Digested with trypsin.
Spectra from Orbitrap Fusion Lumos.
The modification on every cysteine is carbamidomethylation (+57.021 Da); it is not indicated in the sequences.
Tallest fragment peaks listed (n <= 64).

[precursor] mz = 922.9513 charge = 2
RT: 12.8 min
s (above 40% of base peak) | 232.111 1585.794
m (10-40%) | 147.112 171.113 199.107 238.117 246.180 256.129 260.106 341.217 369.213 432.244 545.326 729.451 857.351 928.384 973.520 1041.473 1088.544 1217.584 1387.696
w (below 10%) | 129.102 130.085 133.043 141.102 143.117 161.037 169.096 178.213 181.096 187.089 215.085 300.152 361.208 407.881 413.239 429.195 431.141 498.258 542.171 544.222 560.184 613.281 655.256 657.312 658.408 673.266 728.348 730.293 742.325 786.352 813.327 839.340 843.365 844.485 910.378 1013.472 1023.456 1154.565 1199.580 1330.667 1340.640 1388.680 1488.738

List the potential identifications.
1. CVPTGIEDEDALIADVK	high

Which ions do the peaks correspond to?
y1-H2O 129.102 | y1-NH3 130.085 | a1 133.043 | int. GI-CO 143.117 | y1 147.112 | int. GI 171.113 | int. PT-H2O 181.096 | int. PT 199.107 | a2 232.111 | int. PTG-H2O 238.117 | y2 246.180 | int. PTG 256.129 | b2 260.106 | int. GIE 300.152 | y3 361.208 | int. PTGI 369.213 | int. DALI 413.239 | int. EDAL 429.195 | int. DEDA 431.141 | y4 432.244 | int. PTGIE 498.258 | y5 545.326 | int. PTGIED 613.281 | y6 658.408 | y7 729.451 | y8 844.485 | y9 973.520 | y10 1088.544 | y11-H2O 1199.580 | y11 1217.584 | y12 1330.667 | y13 1387.696 | y14 1488.738 | y15 1585.794

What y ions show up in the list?
y1, y2, y3, y4, y5, y6, y7, y8, y9, y10, y11, y12, y13, y14 and y15.

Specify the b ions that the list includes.
b2.